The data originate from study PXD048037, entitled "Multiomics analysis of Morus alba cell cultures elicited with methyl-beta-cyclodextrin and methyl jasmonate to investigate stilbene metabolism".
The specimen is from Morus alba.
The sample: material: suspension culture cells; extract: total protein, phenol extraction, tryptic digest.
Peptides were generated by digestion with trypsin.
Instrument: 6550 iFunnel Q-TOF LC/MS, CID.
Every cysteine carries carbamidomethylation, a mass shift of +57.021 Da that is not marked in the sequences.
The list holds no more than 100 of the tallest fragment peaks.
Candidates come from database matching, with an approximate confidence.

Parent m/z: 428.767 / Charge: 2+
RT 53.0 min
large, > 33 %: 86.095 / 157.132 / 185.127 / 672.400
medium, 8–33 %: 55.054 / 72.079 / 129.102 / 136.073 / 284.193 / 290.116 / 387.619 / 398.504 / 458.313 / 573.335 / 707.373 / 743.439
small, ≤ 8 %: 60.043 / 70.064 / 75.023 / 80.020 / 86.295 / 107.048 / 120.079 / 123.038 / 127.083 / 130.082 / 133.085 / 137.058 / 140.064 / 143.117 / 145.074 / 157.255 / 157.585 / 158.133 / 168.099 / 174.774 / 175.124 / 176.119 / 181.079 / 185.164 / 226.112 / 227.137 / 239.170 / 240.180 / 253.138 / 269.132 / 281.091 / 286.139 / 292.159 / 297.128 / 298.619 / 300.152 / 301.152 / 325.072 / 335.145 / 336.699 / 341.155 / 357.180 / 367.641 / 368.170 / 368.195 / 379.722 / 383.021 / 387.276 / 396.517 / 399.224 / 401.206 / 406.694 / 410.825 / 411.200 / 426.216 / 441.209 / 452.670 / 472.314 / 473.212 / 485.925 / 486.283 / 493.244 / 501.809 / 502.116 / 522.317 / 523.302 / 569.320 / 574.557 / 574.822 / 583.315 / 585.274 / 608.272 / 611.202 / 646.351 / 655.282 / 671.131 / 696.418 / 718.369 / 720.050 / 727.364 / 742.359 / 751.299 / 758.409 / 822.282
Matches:
  LAVDAVLR (prob. 99%)
Mods: none | Monoisotopic mass: 855.5178 Da | Share of listed intensity explained: 55% | Order not shown by the fragments: L7-R8
Peak labels: Imm-V (72.079) | Imm-L/I (86.095) | a2+ (157.132) | a2+ isotope (158.133) | b2+ (185.127) | b3+ (284.193) | int. AVD (286.139) | y6++ (336.699) | y3+ (387.276) | b4+ (399.224) | y4+ (458.313) | b6+ (569.320) | y5+ (573.335) | y6+ (672.400) | y7+ (743.439)